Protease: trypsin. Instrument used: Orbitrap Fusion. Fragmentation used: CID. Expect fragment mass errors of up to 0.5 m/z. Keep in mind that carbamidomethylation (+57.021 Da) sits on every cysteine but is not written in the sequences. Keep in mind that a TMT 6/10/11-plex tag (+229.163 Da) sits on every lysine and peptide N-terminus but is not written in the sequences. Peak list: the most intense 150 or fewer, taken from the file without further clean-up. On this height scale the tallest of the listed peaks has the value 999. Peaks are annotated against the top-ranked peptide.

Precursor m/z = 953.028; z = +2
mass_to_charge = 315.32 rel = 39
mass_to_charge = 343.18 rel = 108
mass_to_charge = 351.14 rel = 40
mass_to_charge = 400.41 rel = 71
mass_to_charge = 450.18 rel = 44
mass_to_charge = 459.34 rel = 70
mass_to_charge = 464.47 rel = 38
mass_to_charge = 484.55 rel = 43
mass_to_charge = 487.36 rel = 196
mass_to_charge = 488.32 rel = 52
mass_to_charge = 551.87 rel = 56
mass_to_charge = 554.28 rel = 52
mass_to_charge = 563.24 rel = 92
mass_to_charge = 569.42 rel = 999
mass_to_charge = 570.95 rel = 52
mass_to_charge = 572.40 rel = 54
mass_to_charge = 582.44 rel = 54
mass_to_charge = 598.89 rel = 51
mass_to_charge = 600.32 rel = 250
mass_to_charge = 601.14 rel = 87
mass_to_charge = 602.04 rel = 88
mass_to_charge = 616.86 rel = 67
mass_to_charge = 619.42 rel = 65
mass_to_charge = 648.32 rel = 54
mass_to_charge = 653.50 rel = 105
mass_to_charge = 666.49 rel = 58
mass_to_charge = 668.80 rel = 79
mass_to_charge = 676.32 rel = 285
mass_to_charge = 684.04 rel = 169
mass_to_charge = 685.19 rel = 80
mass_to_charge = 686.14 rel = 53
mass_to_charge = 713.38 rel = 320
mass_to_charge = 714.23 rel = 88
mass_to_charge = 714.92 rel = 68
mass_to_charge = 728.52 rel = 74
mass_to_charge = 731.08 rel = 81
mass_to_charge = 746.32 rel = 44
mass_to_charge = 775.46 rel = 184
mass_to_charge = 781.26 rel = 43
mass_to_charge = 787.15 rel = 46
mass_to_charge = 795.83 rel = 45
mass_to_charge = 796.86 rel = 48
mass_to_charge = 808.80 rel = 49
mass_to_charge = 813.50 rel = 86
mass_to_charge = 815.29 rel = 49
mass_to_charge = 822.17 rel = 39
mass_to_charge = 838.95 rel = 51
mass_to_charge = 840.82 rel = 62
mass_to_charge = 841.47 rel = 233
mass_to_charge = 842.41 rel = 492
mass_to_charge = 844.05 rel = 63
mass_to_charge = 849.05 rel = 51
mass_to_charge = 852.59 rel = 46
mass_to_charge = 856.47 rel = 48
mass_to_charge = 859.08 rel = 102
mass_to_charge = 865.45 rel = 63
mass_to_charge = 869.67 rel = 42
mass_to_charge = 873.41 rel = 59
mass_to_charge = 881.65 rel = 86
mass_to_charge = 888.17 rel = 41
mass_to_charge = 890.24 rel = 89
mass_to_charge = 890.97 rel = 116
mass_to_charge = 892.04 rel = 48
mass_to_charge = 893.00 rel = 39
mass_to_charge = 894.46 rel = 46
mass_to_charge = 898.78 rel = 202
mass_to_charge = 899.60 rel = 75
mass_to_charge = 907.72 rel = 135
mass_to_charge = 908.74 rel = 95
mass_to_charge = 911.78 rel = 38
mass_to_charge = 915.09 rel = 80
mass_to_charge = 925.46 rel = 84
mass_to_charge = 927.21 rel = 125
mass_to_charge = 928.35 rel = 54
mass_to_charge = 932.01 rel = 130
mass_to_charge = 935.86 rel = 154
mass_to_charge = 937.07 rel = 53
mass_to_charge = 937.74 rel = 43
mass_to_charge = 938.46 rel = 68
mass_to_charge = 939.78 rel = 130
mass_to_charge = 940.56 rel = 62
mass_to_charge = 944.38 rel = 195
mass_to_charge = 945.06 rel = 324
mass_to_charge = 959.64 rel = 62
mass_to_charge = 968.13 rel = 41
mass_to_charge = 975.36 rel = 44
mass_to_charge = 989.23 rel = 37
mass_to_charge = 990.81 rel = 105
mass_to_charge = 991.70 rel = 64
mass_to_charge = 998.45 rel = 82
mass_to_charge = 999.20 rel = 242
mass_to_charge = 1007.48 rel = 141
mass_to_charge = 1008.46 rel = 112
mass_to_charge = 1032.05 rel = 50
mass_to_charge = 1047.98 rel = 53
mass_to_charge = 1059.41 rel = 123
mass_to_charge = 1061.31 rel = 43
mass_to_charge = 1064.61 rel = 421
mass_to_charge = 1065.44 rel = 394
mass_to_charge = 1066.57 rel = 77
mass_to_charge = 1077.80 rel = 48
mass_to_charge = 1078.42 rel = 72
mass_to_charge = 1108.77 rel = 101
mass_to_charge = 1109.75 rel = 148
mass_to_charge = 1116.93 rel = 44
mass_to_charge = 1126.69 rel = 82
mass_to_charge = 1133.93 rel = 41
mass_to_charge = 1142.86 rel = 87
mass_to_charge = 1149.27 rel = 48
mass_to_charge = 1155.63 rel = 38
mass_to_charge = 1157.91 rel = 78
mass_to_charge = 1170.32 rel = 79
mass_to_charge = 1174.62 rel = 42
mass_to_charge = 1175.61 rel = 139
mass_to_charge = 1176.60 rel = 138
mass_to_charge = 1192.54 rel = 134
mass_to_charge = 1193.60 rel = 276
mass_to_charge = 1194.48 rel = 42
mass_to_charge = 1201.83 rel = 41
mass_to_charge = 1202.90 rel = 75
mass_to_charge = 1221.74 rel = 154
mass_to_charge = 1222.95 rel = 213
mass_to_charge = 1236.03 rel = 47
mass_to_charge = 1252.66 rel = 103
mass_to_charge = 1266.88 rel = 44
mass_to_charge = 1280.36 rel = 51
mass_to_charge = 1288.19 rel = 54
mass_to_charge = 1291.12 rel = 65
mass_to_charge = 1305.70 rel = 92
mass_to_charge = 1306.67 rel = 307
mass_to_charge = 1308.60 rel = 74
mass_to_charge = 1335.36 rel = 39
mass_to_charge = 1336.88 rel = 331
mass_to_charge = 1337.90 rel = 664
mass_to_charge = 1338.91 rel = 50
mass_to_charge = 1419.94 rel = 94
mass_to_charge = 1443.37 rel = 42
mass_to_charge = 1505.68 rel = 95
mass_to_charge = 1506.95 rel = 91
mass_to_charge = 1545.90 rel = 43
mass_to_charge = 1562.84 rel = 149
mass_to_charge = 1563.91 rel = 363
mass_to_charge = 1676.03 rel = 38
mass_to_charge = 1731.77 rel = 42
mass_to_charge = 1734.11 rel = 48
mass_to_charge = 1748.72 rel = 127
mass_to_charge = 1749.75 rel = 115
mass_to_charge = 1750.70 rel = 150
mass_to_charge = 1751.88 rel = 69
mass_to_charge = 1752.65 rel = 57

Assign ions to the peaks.
569.42 -> y4; 1064.61 -> y9; 1336.88 -> b11; 713.38 -> b5; 600.32 -> b4; 841.47 -> b6; 898.78 -> b7; 487.36 -> b3; 944.38 -> prec-H2O++; 1221.74 -> b10; 1562.84 -> y14; 1007.48 -> y8; 1175.61 -> y10-NH3; 1192.54 -> y10; 1008.46 -> y8 isotope; 343.18 -> b1; 653.50 -> y11++; 1108.77 -> b9; 1505.68 -> y13; 1305.70 -> y11; 714.23 -> b5 isotope; 601.14 -> b4 isotope; 881.65 -> b7-NH3; 813.50 -> a6; 899.60 -> b7 isotope; 400.41 -> b2; 459.34 -> a3; 582.44 -> b4-H2O; 572.40 -> a4; 488.32 -> b3 isotope; 1545.90 -> y14-NH3; 1174.62 -> y10-H2O; 315.32 -> a1

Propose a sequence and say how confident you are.
#1 LGSLLQGPILDCFSR (99%)

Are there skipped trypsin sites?
Zero.

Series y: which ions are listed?
y4, y8, y9, y10, y11, y13 and y14.